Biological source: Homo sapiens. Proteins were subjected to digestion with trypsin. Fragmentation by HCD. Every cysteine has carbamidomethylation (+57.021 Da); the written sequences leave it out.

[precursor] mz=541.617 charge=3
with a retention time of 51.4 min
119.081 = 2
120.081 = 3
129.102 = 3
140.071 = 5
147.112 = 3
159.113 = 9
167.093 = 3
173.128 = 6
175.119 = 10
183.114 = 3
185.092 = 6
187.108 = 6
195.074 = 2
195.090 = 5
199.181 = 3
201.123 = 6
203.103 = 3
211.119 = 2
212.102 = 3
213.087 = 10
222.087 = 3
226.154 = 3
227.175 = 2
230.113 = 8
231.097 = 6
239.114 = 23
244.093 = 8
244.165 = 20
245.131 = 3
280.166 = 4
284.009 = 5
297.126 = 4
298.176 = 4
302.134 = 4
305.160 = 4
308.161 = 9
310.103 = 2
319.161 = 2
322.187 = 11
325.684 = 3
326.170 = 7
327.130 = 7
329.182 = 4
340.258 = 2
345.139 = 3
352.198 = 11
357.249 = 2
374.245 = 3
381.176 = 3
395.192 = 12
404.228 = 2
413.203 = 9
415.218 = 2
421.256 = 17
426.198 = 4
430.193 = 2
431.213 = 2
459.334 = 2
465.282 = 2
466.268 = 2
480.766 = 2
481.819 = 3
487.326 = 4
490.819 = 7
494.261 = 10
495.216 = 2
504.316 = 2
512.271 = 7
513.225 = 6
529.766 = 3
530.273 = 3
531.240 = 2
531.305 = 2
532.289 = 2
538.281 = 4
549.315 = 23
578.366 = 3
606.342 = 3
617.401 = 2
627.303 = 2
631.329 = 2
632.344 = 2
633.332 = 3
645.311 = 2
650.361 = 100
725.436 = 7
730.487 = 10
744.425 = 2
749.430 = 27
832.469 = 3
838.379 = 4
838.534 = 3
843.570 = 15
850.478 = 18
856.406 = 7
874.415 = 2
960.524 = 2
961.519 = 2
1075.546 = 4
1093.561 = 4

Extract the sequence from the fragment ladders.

The precursor m/z of 541.617 at charge 3+ translates to a neutral mass of 1621.829 Da.

y fragments, read from the C-terminus, starting with one water and one proton (19.018):
y1 175.119: +156.101 = R
y2 322.187: +147.068 = F
y3 421.256: +99.069 = V
y4 549.315: +128.059 = Q
y5 650.361: +101.046 = T
y6 749.430: +99.069 = V
y7 850.478: +101.048 = T
y9 1093.561: +243.083 = a gap consistent with D + Q, or E + N, or G + W
Remainder from the last y ion to MH+: 529.28 = an unread stretch

Start at 1.007 (a proton) and follow the b series from the N-terminus:
b2 231.097: +230.090 = a gap consistent with E + T, or M + V
b4 431.213: +200.116 = a gap consistent with L/I + S, or T + V
b6 645.311: +214.098 = a gap consistent with D + V
b8 874.415: +229.104 = a gap consistent with Q + T

The complement of y 1093.561 lies 99.07 from b 431.213: V
The complement of y 1093.561 lies 115.03 from b 645.311: D
The complement of y 850.478 lies 128.05 from b 645.311: Q

Result: [230.090][200.116]VDQTVTQVFR, incomplete where a mass is shown.

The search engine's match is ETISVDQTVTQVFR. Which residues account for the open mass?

Gap 230.090 -> ET (230.090)
Gap 200.116 -> IS (200.116)
Its calculated mass is 1621.831 Da, and the precursor gives 1621.829.

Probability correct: 99%
Annotated peaks: 175.119 is y1+, 322.187 is y2+, 421.256 is y3+, 549.315 is y4+, 650.361 is y5+, 325.684 is y5++, 749.430 is y6+, 850.478 is y7+, 1093.561 is y9+, 231.097 is b2+, 431.213 is b4+, 645.311 is b6+, 874.415 is b8+, 305.160 is y2-NH3+, 404.228 is y3-NH3+, 531.305 is y4-H2O+, 532.289 is y4-NH3+, 633.332 is y5-NH3+, 832.469 is y7-H2O+, 960.524 is y8-H2O+, 480.766 is y8-H2O++, 1075.546 is y9-H2O+, 538.281 is y9-H2O++, 631.329 is y11-H2O++, 213.087 is b2-H2O+, 326.170 is b3-H2O+, 413.203 is b4-H2O+, 512.271 is b5-H2O+, 627.303 is b6-H2O+, 856.406 is b8-H2O+, 203.103 is a2+, 159.113 is internal SV-CO, 173.128 is internal IS-CO, 183.114 is internal IS-H2O, 187.108 is internal SV, 201.123 is internal IS, 212.102 is internal QT-H2O, 230.113 is internal QT, 244.093 is internal DQ, 302.134 is internal SVD, 327.130 is internal DQT-H2O, 329.182 is internal QTV, 345.139 is internal DQT, 415.218 is internal ISVD, 430.193 is internal SVDQ, 120.081 is Imm-F, 961.519 is y8-H2O+ iso1